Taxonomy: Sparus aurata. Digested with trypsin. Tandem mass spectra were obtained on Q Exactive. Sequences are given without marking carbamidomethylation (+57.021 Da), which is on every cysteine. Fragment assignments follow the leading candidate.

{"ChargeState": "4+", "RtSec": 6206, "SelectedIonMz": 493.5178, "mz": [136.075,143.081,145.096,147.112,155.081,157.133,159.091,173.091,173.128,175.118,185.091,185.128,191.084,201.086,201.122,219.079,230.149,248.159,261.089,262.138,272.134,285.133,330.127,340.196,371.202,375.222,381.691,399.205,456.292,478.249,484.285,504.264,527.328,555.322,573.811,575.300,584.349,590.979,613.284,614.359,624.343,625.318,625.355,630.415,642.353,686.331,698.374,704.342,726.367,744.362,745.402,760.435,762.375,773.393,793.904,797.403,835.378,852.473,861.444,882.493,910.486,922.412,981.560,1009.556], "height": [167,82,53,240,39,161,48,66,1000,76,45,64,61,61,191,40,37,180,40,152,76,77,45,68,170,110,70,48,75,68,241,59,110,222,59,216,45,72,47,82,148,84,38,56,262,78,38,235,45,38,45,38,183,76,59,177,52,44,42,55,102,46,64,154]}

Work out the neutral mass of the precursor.
The expression (m/z − 1.00728) × 4 evaluates to 1970.042 Da.

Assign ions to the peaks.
{"y1 +K": 147.11, "y2 +T": 248.16, "y4 +TE": 478.25, "y5 +F": 625.32, "y6 +H": 762.38, "y6²⁺": 381.69, "y7 +V": 861.44, "y13²⁺": 793.90, "y15³⁺ +AI": 590.98, "b2 +SI": 201.12, "b15³⁺": 575.30, "y2-H2O": 230.15, "y6-H2O": 744.36, "a2": 173.13}

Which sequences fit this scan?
{"SIAIMRPNNLVHFTETK": 0.99}
Probable co-eluting peptide: RDVLASMEAELDK [z=3] - y2 262.14, b2 272.13, b3 371.20, y3 375.22, b4 484.29, y4 504.26, b5 555.32, b6 642.35, y6 704.34, b7 773.39, y7 835.38, y8 922.41